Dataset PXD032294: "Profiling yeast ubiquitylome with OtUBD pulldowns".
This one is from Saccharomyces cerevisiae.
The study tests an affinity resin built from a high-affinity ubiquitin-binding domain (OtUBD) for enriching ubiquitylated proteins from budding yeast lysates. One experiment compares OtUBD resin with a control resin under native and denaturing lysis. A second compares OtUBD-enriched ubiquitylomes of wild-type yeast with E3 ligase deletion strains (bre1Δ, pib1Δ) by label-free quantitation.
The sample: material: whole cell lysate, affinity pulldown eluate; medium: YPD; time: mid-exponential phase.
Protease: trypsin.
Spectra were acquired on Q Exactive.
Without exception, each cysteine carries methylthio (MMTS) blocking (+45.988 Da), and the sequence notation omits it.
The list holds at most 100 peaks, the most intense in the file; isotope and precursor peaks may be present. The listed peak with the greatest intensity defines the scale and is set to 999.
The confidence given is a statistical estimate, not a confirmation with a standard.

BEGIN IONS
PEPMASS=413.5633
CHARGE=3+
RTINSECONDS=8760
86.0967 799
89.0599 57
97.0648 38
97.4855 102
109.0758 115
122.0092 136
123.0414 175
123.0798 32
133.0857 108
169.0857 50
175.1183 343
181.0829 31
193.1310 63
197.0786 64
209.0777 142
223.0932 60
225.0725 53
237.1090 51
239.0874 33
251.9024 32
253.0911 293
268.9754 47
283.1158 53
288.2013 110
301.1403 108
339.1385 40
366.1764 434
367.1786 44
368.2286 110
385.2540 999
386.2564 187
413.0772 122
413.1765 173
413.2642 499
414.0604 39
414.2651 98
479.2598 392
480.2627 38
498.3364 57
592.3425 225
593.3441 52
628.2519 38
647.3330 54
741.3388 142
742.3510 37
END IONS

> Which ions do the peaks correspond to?
ion	m/z
immonium L/I	86.0967
y1+	175.1183
y3++	193.1310
b2+	253.0911
y2+	288.2013
b3+	366.1764
b3+ 13C	367.1786
y3-NH3+	368.2286
y3+	385.2540
y3+ 13C	386.2564
b4+	479.2598
b4+ 13C	480.2627
y4+	498.3364
b5+	592.3425
b5+ 13C	593.3441
y5+	647.3330
b6+	741.3388

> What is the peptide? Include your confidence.
DHILLCIPLR
Posterior probability: 99%
Could also be: -

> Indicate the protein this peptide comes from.
Mannan polymerase I complex VAN1 subunit (VAN1, P23642), residues 191 to 200.